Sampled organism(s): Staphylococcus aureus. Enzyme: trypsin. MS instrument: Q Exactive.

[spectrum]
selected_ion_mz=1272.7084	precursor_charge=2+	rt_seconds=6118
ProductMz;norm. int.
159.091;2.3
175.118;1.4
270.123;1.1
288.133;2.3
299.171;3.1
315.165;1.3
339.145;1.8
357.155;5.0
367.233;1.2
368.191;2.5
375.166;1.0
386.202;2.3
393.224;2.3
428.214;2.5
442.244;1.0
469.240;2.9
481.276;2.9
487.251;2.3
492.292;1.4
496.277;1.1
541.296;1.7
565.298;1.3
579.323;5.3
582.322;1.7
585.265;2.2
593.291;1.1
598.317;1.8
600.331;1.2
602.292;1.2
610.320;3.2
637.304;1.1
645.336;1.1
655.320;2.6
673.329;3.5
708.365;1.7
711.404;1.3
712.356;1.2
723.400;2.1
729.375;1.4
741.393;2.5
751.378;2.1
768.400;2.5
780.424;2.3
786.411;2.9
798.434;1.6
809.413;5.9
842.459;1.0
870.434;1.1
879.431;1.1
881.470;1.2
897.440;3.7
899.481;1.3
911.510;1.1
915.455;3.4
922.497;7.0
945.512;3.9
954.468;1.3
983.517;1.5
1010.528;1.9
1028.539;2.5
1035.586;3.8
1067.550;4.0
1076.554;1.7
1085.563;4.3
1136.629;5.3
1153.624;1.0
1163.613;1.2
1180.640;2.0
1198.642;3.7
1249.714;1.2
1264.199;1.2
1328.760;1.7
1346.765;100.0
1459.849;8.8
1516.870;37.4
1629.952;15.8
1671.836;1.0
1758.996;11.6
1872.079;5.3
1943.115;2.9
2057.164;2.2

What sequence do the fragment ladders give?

For precursor m/z 1272.7084 and charge 2+: neutral mass 2543.402 Da.

Reading the y ions from the C-terminus, with water plus a proton (19.018) as the start:
y1 175.118: +156.100 = R
y3 393.224: +218.106 = a mass that would fit A + F
y4 492.292: +99.068 = V
y5 579.323: +87.031 = S
y6 708.365: +129.042 = E
y7 809.413: +101.048 = T
y8 922.497: +113.084 = L/I
y9 1035.586: +113.089 = L/I
y10 1136.629: +101.043 = T
y11 1249.714: +113.085 = L/I
y12 1346.765: +97.051 = P
y13 1459.849: +113.084 = L/I
y14 1516.870: +57.021 = G
y15 1629.952: +113.082 = L/I
y16 1758.996: +129.044 = E
y17 1872.079: +113.083 = L/I
y18 1943.115: +71.036 = A
y19 2057.164: +114.049 = N
What remains between the final y ion and the whole peptide (MH+)? 487.25 = an unread stretch

Stepping through the b ions from the N-terminus, beginning from a proton (1.007):
b2 288.133: +287.126 = a mass that would fit M + R, or T + W
b3 375.166: +87.033 = S
b5 602.292: +227.126 = a mass that would fit A + R, or L/I + N, or Q + V
b6 673.329: +71.037 = A
b7 786.411: +113.082 = L/I
b8 915.455: +129.044 = E
b9 1028.539: +113.084 = L/I
b10 1085.563: +57.024 = G
b11 1198.642: +113.079 = L/I

Across the two ladders, b 375.166 to the complement of y 2057.164: 113.09 = L/I

That gives <gap 287.126>SLNALELGLPLTLLTESV<gap 218.106>R; these steps do not settle the rest. L = Leu or Ile.

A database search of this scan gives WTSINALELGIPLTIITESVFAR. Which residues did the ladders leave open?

The gap of 287.126 is WT, calculated 287.127.
The gap of 218.106 is FA, calculated 218.106.
Peptide mass: 2543.400 Da (calculated).

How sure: 98%
Assignments: W immonium (159.091), y1 (175.118), b2-H2O (270.123), b2 (288.133), int. INA (299.171), int. SIN (315.165), b3-H2O (357.155), b3 (375.166), int. SINA (386.202), y3 (393.224), int. NALE (428.214), y4 (492.292), y5 (579.323), b5-NH3 (585.265), b5 (602.292), a6 (645.336), b6-H2O (655.320), b6 (673.329), y6 (708.365), b7-H2O (768.400), b7 (786.411), y7 (809.413), b8-H2O (897.440), b8 (915.455), y8 (922.497), b9-H2O (1010.528), b9 (1028.539), y9 (1035.586), b10-H2O (1067.550), b10 (1085.563), y10 (1136.629), b11-H2O (1180.640), b11 (1198.642), y11 (1249.714), precursor-NH3++ (1264.199), y12-H2O (1328.760), y12 (1346.765), y13 (1459.849), y14 (1516.870), y15 (1629.952), y16 (1758.996), y17 (1872.079), y18 (1943.115), y19 (2057.164)